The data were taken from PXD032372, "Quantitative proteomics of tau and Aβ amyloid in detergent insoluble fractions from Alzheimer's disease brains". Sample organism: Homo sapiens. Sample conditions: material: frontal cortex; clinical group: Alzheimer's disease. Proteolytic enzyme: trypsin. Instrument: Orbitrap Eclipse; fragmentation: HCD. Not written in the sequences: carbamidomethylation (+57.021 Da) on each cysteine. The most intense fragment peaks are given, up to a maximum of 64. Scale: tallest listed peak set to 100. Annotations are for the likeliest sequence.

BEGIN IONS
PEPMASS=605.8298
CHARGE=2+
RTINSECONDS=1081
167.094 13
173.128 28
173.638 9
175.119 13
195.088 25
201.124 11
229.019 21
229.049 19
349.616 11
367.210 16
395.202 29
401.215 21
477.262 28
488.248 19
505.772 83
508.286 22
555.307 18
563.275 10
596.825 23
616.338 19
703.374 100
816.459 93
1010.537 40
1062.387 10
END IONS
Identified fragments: y_6+ 703.374; y_7+ 816.459; y_9++ 505.772; y_9+ 1010.537; b_4+ 395.202; y_8++ 477.262; a_2+ 173.128; GH internal 195.088; precursor-H2O++ 596.825; b_5+ 508.286; y_3+ 401.215; y_5+ 616.338; y_10++ 555.307; a_4+ 367.210; y_1+ 175.119; GH-CO internal 167.094; b_2+ 201.124
Candidate: TVGHLSSKPER
Estimated probability: 99%
Modifications: none; Formula: C51H87N17O17; Calculated monoisotopic mass: 1209.6466 Da; Mass error: -1.3 ppm; Species: Homo sapiens; Observed mass: 1209.645 Da; Termini: one end was not made by the enzyme